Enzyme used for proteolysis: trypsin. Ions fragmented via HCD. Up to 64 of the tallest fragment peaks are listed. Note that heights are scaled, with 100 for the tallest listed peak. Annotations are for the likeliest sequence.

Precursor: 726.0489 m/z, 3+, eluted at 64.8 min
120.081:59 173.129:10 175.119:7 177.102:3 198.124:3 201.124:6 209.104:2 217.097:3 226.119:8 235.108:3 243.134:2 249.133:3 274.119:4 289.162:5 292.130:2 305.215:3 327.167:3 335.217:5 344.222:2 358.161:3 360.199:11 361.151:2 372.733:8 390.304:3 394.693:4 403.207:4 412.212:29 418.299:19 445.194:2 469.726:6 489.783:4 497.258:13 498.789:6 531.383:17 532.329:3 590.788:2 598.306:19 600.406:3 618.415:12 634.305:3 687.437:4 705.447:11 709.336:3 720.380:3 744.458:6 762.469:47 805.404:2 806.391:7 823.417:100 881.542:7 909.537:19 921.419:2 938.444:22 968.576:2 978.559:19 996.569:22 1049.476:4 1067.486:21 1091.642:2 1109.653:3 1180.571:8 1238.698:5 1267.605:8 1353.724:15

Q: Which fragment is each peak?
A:
175.119	y1
289.162	y2
360.199	y3
497.258	y4
249.133	y4++
598.306	y5
823.417	y7
412.212	y7++
938.444	y8
469.726	y8++
1067.486	y9
1180.571	y10
590.788	y10++
1267.605	y11
634.305	y11++
418.299	b1
531.383	b2
618.415	b3
705.447	b4
762.469	b5
909.537	b6
996.569	b7
1109.653	b8
1238.698	b9
1353.724	b10
709.336	y6-NH3
805.404	y7-H2O
806.391	y7-NH3
403.207	y7-H2O++
921.419	y8-NH3
1049.476	y9-H2O
600.406	b3-H2O
687.437	b4-H2O
744.458	b5-H2O
978.559	b7-H2O
1091.642	b8-H2O
390.304	a1
881.542	a6
968.576	a7
720.380	precursor-NH3+++
173.129	LS-CO internal
198.124	PQ-CO internal
201.124	LS internal
209.104	HA internal
217.097	FS-H2O internal
226.119	PQ internal
235.108	FS internal
243.134	LE internal
274.119	SGF-H2O internal
292.130	SGF internal
327.167	PQT internal
358.161	LED internal
445.194	SLED internal
120.081	F immonium
305.215	intact tag

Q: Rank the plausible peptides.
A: [TMTpro]-LLSSGFSLEDPQTHANR, probability 0.99

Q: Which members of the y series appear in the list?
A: y1, y2, y3, y4, y5, y7, y8, y9, y10 and y11.

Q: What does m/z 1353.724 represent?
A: m/z 1353.724 is assigned as b10, that is, the first 10 residues (LLSSGFSLED), charge 1+.